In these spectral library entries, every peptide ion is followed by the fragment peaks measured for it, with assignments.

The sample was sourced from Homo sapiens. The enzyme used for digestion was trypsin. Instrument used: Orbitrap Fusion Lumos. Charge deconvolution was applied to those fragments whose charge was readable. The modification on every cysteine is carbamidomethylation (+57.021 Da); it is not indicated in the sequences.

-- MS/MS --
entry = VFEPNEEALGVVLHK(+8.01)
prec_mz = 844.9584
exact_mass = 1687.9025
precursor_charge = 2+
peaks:
120.08 <6.2> imm. F
131.12 <6.0>
136.08 <5.5>
148.00 <4.1>
148.01 <5.2>
148.02 <10.6>
148.03 <13.9>
148.05 <11.7>
148.05 <8.4>
148.06 <4.2>
148.07 <4.1>
155.13 <4.8> y1
219.15 <14.0> a2
247.14 <15.4> b2
274.12 <17.9>
346.18 <5.0>
437.19 <7.5>
504.34 <4.6> y4
660.43 <10.7> y6
773.51 <6.0> y7
807.37 <6.3>
839.06 <4.0>
887.46 <5.5>
973.59 <7.2> y9
1005.49 <4.6>
1018.46 <4.2>
1102.63 <4.8> y10
1192.63 <10.8>
1295.72 <5.2> y12-18
1313.73 <100.0> y12
1424.76 <18.1> y13-18
1442.77 <9.6> y13
1687.80 <14.6>
1688.92 <12.0> p
1697.77 <8.5>
1812.80 <7.2>
1925.89 <12.7>
1996.92 <25.2>
2095.99 <19.6>
2259.05 <29.0>
How sure: 0.99

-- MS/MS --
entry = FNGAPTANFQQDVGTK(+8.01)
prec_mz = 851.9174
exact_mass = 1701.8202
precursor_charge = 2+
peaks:
120.08 <3.9> imm. F
204.09 <3.0>
210.11 <3.2>
241.08 <1.8>
243.11 <2.4> internal NGA
245.08 <1.8>
259.09 <1.7>
262.12 <4.7> b2
301.13 <1.5> b3-18
313.20 <3.6> y3
319.14 <17.6> b3
345.16 <5.1>
356.11 <1.7>
362.18 <4.0> a4
372.17 <2.1> b4-18
390.18 <5.9> b4
412.26 <1.7> y4
538.27 <2.4>
639.31 <1.8>
648.33 <1.9> y12-18^2
655.35 <2.1> y6
692.85 <2.1> y13^2
783.41 <2.0> y7
902.40 <3.2>
930.48 <3.9> y8
1026.51 <2.0> y9-18
1044.52 <9.6> y9
1075.54 <6.2>
1115.56 <7.0> y10
1125.50 <1.6>
1216.61 <5.9> y11
1295.65 <3.2> y12-18
1296.63 <1.7> y12-17
1308.71 <3.1>
1313.66 <100.0> y12
1379.74 <2.2>
1384.69 <1.7> y13
1441.71 <1.8> y14
1922.96 <3.7>
2181.03 <2.6>
How sure: 0.99

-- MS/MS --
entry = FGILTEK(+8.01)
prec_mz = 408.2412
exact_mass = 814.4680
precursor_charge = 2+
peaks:
110.07 <8.6>
120.08 <100.0> imm. F
127.09 <4.6>
129.10 <5.2>
132.08 <7.0>
136.08 <13.6>
137.10 <5.3>
137.12 <11.7> y1-18
143.12 <5.9>
155.13 <14.6> y1
157.13 <3.9>
159.09 <4.4>
175.12 <5.4>
177.10 <24.2> a2
178.25 <6.9>
185.13 <14.5>
187.14 <7.4> internal LT-28
197.13 <4.2> internal LT-18
205.10 <7.9> b2
215.14 <4.1> internal LT
262.15 <4.5>
284.17 <7.7> y2
306.04 <5.8>
309.20 <5.3>
334.15 <10.0>
338.13 <6.5>
385.22 <20.3> y3
390.82 <5.4>
495.34 <4.6>
498.30 <25.5> y4
501.31 <18.0>
529.28 <8.9>
541.30 <4.4>
574.30 <4.1>
601.37 <12.0>
610.37 <12.7>
611.39 <19.8> y5
668.41 <70.7> y6
702.36 <4.8>
797.44 <9.9>
How sure: 0.99